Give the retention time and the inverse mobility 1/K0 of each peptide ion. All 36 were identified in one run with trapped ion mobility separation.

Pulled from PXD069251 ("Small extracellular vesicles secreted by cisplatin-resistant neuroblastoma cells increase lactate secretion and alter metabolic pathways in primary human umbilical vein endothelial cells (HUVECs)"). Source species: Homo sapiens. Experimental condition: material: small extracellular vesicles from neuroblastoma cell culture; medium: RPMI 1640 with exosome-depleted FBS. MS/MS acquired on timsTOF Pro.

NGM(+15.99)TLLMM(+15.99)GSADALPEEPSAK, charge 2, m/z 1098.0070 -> 1/K0 1.208, RT 34.2 min
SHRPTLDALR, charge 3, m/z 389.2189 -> 1/K0 0.764, RT 12.1 min
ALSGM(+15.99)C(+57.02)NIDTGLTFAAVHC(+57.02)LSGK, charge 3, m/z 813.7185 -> 1/K0 1.051, RT 40.0 min
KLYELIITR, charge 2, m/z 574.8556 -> 1/K0 0.905, RT 28.5 min
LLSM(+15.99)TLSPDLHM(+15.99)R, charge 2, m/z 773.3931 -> 1/K0 1.056, RT 24.5 min
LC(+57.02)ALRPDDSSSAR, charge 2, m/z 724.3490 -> 1/K0 0.986, RT 13.1 min
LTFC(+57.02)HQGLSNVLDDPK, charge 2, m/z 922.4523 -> 1/K0 1.155, RT 31.2 min
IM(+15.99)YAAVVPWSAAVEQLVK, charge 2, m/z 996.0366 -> 1/K0 1.176, RT 55.7 min
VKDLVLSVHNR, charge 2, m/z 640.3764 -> 1/K0 0.973, RT 14.6 min
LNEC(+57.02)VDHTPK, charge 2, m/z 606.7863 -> 1/K0 0.937, RT 9.9 min
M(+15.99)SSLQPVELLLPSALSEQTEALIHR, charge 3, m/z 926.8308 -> 1/K0 1.147, RT 55.6 min
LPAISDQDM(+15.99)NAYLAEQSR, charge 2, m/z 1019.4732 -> 1/K0 1.170, RT 29.8 min
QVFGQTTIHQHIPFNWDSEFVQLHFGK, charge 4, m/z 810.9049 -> 1/K0 1.034, RT 44.8 min
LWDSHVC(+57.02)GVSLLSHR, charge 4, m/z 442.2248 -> 1/K0 0.788, RT 30.2 min
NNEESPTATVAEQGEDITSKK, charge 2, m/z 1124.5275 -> 1/K0 1.194, RT 21.1 min
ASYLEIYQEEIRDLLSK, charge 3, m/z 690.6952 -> 1/K0 0.927, RT 56.0 min
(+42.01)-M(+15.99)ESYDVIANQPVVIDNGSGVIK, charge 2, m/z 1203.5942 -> 1/K0 1.307, RT 45.4 min
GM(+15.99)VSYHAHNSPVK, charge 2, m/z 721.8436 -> 1/K0 1.015, RT 9.1 min
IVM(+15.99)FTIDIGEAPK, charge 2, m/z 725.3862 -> 1/K0 1.016, RT 41.4 min
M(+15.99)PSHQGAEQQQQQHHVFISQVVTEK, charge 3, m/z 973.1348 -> 1/K0 1.056, RT 16.1 min
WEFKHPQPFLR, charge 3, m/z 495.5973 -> 1/K0 0.856, RT 27.3 min
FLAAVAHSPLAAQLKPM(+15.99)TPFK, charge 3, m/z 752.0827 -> 1/K0 1.030, RT 35.9 min
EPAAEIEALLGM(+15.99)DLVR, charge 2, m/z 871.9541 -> 1/K0 1.185, RT 52.7 min
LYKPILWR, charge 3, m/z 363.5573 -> 1/K0 0.732, RT 28.0 min
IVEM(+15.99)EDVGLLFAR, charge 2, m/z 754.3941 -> 1/K0 1.044, RT 41.3 min
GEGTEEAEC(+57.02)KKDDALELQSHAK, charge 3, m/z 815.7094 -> 1/K0 1.031, RT 13.2 min
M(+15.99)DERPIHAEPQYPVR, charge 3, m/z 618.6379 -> 1/K0 0.866, RT 15.9 min
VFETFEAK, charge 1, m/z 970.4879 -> 1/K0 1.292, RT 22.7 min
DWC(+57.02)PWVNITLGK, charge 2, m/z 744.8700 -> 1/K0 1.005, RT 49.6 min
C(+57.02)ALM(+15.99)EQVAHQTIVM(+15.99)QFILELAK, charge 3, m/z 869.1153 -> 1/K0 1.079, RT 54.0 min
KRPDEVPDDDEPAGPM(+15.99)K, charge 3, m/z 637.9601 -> 1/K0 0.782, RT 11.3 min
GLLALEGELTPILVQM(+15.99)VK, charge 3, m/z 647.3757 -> 1/K0 0.960, RT 55.5 min
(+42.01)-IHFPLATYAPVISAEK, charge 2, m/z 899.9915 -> 1/K0 1.126, RT 48.0 min
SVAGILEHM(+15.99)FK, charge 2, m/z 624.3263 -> 1/K0 0.969, RT 29.7 min
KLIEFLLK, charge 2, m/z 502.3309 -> 1/K0 0.856, RT 34.5 min
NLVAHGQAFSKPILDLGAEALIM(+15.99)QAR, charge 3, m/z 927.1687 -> 1/K0 1.188, RT 44.1 min